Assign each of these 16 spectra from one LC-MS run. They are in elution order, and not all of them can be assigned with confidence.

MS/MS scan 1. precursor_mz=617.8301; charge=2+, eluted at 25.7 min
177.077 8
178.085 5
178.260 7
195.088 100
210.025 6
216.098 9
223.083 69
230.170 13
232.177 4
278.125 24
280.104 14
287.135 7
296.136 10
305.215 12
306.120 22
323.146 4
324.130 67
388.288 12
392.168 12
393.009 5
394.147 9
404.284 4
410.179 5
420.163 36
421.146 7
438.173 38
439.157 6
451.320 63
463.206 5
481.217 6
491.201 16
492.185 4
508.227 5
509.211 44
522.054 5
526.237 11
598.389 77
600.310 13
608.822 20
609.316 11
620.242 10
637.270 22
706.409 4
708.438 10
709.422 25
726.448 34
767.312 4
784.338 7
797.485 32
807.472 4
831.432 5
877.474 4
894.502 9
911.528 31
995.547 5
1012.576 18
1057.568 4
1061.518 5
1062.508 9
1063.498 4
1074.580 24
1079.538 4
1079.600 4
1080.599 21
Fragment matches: -
Putative peptide: no confident match

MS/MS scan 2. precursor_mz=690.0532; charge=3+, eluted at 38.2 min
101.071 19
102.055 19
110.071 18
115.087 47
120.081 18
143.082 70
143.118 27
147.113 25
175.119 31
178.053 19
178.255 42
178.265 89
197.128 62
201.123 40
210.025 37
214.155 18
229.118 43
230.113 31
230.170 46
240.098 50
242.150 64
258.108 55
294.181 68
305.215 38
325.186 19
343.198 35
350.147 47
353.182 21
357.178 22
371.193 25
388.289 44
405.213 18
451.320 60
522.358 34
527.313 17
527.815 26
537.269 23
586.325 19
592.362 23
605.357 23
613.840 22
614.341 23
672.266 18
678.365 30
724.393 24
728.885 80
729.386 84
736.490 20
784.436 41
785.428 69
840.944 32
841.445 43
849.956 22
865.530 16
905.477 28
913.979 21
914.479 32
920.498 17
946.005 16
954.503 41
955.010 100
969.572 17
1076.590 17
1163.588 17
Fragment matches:
* 175.119 = y(1)+
* 784.436 = y(8)+
* 527.313 = y(10)++
* 605.357 = b(4)+
* 586.325 = b(9)++
* 305.215 = intact tag
Putative peptide: [TMTpro]-AASAPPTDRLPPASSLGR
ID confidence: moderate, 65%
Next best: anything else - very weak, 35%

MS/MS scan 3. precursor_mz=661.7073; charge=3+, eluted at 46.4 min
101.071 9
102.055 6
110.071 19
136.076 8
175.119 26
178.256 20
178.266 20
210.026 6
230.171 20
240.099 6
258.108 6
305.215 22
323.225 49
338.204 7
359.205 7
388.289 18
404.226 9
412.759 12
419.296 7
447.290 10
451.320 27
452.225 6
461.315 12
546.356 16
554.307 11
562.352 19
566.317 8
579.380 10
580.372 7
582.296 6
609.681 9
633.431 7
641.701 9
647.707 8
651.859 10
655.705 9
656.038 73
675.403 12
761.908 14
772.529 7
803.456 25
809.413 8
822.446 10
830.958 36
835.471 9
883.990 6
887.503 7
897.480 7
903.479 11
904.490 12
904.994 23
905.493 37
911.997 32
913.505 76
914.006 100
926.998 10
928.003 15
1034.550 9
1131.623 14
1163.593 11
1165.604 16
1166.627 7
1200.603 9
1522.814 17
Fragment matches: -
Putative peptide: unknown

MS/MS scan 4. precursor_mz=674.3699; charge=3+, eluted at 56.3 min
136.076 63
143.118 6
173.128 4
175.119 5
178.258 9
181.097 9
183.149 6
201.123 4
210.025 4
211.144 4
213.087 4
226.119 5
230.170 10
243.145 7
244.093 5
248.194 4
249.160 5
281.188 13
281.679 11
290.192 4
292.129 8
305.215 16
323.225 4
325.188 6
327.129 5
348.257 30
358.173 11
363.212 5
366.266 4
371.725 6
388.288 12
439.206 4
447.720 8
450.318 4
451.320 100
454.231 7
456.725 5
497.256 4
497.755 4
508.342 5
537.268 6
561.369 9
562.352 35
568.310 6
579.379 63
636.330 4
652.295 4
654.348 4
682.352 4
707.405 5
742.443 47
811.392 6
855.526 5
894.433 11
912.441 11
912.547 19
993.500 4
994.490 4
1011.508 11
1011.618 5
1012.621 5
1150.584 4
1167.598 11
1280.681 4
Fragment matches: -
Putative peptide: none found

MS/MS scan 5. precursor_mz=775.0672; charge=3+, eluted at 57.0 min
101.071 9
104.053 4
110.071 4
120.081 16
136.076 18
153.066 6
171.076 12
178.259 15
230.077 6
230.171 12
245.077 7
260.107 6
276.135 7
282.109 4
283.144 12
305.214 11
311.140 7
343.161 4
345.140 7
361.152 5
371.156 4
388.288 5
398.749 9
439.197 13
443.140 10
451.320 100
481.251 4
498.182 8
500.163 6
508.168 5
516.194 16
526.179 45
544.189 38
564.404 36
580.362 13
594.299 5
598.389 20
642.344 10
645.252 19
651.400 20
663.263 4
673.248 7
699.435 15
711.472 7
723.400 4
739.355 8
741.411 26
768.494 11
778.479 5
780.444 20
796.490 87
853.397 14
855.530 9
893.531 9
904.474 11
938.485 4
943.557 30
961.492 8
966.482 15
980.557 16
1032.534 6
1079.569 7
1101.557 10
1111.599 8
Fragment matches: -
Putative peptide: none found

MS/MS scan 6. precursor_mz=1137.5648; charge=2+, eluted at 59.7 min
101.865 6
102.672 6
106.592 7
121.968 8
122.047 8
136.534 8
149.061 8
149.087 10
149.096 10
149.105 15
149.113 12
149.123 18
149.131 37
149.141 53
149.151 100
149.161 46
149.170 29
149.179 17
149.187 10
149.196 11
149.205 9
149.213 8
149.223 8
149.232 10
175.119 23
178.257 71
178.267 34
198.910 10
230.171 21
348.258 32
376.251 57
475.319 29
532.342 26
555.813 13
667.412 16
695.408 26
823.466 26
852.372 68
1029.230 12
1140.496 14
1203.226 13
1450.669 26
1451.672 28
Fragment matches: -
Putative peptide: none found

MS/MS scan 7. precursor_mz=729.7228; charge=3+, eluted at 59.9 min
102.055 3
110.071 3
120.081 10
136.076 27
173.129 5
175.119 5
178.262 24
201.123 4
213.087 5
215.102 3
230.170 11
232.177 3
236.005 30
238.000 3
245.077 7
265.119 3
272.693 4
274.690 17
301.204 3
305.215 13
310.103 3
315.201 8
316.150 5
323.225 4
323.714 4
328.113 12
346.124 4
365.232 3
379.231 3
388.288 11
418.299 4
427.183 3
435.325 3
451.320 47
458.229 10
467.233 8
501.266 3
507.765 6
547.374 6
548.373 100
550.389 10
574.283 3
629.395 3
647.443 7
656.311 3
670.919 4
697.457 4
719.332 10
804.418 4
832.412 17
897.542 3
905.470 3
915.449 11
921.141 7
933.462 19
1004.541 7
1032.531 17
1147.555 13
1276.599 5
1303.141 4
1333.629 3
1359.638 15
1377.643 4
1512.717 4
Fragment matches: -
Putative peptide: no reliable match

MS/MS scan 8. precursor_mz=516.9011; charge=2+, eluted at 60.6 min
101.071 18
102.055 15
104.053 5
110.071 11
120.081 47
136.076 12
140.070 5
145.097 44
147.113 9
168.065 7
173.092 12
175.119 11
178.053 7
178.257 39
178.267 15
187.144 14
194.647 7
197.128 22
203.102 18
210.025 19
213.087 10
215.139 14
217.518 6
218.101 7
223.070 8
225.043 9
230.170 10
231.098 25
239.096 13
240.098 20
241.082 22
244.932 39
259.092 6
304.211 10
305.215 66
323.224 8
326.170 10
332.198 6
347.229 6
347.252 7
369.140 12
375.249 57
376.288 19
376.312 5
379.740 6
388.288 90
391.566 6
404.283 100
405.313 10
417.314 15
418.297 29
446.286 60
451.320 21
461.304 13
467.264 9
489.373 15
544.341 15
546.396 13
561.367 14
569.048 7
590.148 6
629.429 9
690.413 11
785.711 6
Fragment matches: -
Putative peptide: not identified

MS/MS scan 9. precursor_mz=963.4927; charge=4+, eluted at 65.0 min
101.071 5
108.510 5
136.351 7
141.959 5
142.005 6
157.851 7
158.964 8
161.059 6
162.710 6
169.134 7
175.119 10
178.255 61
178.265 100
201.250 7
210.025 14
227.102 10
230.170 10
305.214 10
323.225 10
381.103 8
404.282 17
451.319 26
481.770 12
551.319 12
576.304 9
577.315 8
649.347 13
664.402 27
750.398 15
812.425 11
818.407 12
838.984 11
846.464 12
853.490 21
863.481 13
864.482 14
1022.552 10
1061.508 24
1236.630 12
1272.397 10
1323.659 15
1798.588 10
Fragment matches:
* 175.119 = y(1)+
* 853.490 = y(7)+
* 1236.630 = y(12)+
* 1323.659 = y(13)+
* 818.407 = y(17)++
* 1061.508 = y(23)++
* 404.282 = b(1)+
* 551.319 = b(2)+
* 664.402 = b(3)+
* 101.071 = imm Q
* 305.214 = intact tag
Putative peptide: [TMTpro]-VM[Oxidation]LPNSPEALGQATPGTSSGPGASSGPGGDHSELIVR
ID confidence: strong, 90%
Explained intensity: 27%
Bond coverage: 9 of 36
Organism: Mus musculus

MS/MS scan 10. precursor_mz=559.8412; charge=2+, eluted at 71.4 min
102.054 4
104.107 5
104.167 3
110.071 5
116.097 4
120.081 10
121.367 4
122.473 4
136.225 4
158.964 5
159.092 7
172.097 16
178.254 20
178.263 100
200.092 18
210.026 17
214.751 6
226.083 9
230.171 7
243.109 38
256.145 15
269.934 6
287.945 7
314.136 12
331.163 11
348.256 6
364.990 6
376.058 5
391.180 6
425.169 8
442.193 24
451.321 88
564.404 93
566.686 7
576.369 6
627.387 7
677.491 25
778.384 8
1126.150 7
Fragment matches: -
Putative peptide: none found

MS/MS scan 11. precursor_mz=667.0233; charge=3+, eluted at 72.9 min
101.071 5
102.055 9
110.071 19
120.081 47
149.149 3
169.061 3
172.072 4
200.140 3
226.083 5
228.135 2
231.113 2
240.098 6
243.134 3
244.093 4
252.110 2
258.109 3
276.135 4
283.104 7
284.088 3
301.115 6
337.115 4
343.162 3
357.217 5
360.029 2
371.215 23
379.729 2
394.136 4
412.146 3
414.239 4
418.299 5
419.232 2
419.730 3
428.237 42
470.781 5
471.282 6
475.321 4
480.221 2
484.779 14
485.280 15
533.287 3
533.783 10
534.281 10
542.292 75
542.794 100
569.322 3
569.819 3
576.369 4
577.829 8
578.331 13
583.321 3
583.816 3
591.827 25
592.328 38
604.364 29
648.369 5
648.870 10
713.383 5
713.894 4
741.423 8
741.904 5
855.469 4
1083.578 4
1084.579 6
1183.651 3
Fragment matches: -
Putative peptide: unidentified

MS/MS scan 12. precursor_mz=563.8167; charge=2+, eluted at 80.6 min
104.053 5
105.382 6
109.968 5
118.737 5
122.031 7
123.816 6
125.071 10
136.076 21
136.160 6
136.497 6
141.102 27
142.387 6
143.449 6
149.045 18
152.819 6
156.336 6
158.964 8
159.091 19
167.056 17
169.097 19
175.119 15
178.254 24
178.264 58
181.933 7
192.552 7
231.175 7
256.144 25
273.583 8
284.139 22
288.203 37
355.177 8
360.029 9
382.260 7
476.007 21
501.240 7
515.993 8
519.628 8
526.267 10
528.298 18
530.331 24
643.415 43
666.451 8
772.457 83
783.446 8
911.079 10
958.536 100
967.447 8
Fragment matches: -
Putative peptide: no peptide assigned

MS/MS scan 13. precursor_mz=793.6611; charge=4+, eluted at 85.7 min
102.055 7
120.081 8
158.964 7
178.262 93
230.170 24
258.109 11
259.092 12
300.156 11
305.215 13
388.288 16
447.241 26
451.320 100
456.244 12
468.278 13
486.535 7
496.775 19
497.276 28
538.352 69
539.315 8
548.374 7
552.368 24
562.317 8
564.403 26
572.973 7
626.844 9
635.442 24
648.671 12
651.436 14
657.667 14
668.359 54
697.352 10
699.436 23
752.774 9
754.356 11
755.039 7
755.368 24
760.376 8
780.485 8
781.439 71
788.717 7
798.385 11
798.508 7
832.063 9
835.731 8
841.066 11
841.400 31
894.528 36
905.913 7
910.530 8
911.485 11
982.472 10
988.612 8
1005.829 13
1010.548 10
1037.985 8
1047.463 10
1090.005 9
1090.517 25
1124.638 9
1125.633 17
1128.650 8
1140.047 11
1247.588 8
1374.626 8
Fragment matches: -
Putative peptide: no confident match

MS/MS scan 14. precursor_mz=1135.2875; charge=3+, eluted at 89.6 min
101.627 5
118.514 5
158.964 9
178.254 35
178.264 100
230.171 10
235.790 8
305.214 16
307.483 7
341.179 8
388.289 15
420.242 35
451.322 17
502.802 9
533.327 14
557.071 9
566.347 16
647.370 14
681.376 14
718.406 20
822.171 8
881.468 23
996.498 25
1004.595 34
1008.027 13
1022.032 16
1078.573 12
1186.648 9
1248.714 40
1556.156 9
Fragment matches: -
Putative peptide: no peptide assigned

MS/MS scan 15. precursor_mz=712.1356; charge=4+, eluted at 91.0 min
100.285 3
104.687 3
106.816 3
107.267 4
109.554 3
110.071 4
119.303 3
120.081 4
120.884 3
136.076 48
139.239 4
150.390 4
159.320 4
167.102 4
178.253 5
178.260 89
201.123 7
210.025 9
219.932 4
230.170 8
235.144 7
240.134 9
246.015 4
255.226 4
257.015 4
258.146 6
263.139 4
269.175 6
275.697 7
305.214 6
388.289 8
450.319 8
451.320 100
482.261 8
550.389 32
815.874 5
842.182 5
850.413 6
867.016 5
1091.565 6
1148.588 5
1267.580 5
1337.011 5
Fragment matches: -
Putative peptide: no confident match

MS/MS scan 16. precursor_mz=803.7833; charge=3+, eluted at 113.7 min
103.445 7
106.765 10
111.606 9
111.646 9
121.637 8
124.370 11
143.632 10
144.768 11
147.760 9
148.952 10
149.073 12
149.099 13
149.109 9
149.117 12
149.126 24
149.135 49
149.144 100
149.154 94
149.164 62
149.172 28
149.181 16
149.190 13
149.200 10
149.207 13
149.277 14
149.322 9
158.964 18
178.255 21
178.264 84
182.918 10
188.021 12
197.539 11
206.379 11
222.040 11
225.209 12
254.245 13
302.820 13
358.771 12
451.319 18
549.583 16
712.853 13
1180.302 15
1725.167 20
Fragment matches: -
Putative peptide: not identified

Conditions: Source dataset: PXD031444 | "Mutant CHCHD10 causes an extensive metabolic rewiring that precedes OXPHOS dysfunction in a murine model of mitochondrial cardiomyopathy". The sample derives from Mus musculus. The study asks how mutant CHCHD10 drives metabolic rewiring and the mitochondrial integrated stress response in the heart before bioenergetic failure. Heart tissue from CHCHD10 knock-in mutant mice and wild-type controls was profiled by proteomics. The peptides come from proteins digested with trypsin. Spectra were recorded on Orbitrap Fusion Lumos using HCD fragmentation.